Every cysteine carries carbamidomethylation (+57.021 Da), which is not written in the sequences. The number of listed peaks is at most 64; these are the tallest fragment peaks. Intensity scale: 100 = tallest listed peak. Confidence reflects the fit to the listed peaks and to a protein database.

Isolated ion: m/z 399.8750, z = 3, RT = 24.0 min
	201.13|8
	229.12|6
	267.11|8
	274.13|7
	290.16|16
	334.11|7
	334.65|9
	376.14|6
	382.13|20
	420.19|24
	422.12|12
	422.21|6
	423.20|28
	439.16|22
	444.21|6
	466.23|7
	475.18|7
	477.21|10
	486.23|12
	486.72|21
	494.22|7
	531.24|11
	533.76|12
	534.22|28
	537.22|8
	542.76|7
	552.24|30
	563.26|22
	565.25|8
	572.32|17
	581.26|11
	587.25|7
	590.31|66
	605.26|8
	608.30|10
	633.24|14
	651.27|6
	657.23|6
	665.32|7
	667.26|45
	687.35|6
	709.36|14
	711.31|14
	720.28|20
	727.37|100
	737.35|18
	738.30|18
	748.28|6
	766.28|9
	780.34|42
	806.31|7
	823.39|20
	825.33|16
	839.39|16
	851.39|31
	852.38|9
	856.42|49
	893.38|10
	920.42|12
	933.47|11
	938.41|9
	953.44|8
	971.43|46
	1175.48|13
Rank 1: LIDEHGLDASK (confidence 99%)
PTMs: none | Molecular formula: C51H84N14O19 | Mass error: -0.5 ppm | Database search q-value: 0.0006 | Measured neutral mass: 1196.603 Da | Stretches of unproven order: L7-K11
Fragment matches: int(DEH) (382.13); y(8)-NH3 2+ (420.19); int(HGLD) (423.20); int(DEHG) (439.16); y(9)-H2O 2+ (477.21); y(9) 2+ (486.23); y(10)-H2O 2+ (533.76); y(10) 2+ (542.76); y(6) (590.31); b(5) (608.30); b(6) (665.32); y(7)-H2O (709.36); y(7) (727.37); y(8)-NH3 (839.39); y(8) (856.42); y(9)-H2O (953.44); y(9) (971.43)

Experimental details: Cleaved with trypsin. Instrument for these spectra: timsTOF Pro.